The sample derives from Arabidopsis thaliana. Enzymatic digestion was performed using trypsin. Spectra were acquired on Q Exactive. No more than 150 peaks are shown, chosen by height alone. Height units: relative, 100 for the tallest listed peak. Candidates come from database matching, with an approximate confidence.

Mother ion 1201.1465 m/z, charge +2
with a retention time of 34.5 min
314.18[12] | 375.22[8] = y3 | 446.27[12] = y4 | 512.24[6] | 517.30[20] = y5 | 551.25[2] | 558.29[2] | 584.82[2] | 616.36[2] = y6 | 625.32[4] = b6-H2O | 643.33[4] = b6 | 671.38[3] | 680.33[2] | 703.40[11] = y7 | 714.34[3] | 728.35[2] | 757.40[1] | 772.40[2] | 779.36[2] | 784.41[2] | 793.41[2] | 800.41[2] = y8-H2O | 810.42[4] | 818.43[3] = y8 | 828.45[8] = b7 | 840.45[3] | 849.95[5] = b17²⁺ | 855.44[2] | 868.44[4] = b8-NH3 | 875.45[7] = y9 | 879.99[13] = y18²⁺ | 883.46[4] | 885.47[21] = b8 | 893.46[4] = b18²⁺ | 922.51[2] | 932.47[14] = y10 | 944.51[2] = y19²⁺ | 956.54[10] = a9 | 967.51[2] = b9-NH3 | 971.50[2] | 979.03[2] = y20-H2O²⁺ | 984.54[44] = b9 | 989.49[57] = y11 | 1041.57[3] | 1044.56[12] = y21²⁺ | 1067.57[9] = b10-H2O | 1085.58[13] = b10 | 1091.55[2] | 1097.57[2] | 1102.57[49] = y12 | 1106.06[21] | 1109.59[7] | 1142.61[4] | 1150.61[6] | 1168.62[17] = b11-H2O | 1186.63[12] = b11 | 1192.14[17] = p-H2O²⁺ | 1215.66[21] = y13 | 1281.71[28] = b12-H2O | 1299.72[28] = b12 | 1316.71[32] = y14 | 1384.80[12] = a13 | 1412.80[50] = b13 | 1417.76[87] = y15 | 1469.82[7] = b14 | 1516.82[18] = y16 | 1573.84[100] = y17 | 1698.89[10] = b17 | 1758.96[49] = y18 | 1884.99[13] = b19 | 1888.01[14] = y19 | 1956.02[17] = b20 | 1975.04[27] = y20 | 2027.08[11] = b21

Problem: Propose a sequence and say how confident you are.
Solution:
  LAELSEK(+57.02)GVTTIIGGGDSVAAVEK - fairly confident

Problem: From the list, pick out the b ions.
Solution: b6, b7, b8, b9, b10, b11, b12, b13, b14, b17, b18, b19, b20 and b21.